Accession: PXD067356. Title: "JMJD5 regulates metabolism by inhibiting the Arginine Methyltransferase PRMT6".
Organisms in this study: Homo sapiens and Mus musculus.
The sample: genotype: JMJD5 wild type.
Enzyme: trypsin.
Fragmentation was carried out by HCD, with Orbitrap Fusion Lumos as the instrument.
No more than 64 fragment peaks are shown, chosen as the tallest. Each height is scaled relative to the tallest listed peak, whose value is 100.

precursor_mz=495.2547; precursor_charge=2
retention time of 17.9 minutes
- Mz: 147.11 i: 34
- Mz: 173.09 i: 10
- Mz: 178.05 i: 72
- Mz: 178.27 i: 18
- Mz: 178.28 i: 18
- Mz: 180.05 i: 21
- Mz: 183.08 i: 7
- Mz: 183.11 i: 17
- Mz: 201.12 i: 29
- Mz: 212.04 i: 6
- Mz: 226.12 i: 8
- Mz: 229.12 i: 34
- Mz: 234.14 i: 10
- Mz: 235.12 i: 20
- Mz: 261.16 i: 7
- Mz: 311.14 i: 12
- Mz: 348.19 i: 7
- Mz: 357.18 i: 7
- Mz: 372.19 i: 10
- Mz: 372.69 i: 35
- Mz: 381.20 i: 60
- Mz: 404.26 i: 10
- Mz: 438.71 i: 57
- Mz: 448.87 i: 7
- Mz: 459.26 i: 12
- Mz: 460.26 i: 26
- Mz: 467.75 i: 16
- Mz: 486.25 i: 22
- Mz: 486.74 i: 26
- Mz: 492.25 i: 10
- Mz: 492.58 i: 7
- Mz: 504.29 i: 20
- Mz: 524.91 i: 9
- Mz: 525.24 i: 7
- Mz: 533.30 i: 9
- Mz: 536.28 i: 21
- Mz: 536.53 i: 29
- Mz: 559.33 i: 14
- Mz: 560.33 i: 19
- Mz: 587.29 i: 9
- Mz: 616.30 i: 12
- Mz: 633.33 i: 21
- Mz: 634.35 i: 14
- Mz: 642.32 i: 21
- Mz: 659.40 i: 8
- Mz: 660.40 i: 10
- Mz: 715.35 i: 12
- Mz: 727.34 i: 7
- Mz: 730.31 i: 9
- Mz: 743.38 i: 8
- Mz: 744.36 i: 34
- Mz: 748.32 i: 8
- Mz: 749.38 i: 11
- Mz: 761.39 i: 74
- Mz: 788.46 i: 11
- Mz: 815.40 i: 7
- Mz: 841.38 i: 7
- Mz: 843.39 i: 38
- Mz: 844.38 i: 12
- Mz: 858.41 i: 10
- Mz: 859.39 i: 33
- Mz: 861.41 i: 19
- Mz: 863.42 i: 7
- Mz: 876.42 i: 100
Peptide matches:
* LDQERSNK (0.99)
Calculated monoisotopic mass: 988.4938 Da | Bonds covered: 7 of 7 | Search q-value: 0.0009 | Protein: Nuclear speckle splicing regulatory protein 1 (NSRP1, Q9H0G5) | Residues: 467-474 | Species: Homo sapiens | Precursor neutral mass: 988.495 Da | Residues the ladder does not order: none
What each peak is: y1 = 147.11 | a2 = 201.12 | b2 = 229.12 | y2 = 261.16 | y3 = 348.19 | b3 = 357.18 | y6-H2O^2 = 372.19 | y6-NH3^2 = 372.69 | y6^2 = 381.20 | y7^2 = 438.71 | p-H2O^2 = 486.25 | p-NH3^2 = 486.74 | y4 = 504.29 | y5-NH3 = 616.30 | y5 = 633.33 | b5 = 642.32 | y6-H2O = 743.38 | y6-NH3 = 744.36 | y6 = 761.39 | a7 = 815.40 | b7 = 843.39 | y7-H2O = 858.41 | y7-NH3 = 859.39 | y7 = 876.42